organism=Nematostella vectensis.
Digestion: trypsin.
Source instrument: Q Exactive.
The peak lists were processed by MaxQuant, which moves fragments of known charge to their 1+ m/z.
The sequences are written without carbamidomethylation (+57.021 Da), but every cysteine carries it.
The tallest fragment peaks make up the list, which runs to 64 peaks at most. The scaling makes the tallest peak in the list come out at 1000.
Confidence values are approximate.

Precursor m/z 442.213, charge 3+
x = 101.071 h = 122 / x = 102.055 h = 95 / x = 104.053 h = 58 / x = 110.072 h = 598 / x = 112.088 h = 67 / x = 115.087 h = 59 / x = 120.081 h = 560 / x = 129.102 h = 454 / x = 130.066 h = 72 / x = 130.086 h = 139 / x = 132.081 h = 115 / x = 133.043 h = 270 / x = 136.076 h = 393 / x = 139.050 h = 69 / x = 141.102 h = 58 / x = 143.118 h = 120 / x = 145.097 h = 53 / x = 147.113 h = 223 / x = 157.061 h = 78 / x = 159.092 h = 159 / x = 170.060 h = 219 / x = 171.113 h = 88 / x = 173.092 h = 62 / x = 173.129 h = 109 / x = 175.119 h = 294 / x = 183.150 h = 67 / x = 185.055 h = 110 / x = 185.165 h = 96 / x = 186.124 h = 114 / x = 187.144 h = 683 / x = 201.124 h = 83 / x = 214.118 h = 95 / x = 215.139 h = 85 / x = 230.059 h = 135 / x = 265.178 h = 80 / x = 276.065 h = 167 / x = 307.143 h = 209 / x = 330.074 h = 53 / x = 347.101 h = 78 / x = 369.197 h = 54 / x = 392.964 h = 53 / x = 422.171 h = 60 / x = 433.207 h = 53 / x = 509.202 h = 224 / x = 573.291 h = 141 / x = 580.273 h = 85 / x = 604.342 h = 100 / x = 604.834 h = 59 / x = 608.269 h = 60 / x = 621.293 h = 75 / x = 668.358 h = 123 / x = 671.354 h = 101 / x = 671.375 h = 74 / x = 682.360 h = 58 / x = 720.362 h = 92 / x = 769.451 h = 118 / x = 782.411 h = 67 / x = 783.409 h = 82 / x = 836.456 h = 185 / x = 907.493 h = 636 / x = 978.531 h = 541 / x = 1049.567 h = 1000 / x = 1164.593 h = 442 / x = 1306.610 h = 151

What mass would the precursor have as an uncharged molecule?
In daltons, 1323.617, from (m/z − 1.00728) × 3.

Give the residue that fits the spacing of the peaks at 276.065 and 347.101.
Gap 71.036: alanine (A), residue mass 71.037.

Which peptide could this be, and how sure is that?
1. CDAAAVVCFRR (0.99)

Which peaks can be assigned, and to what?
112.088: R-NH3 immonium, 120.081: F immonium, 133.043: a1, 175.119: y1, 214.118: int AAA, 276.065: b2, 347.101: b3, 369.197: y5(2+), 621.293: y4-NH3, 720.362: y5-NH3, 836.456: y6, 907.493: y7, 978.531: y8, 1049.567: y9, 1164.593: y10

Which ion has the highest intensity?
m/z 1049.567 is assigned as y9, that is, the last 9 residues (AAAVVCFRR), charge 1+.

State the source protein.
Phospholipase A2-like central domain-containing protein (NEMVEDRAFT_v1g105508, A7S5K1), residues 113 to 123.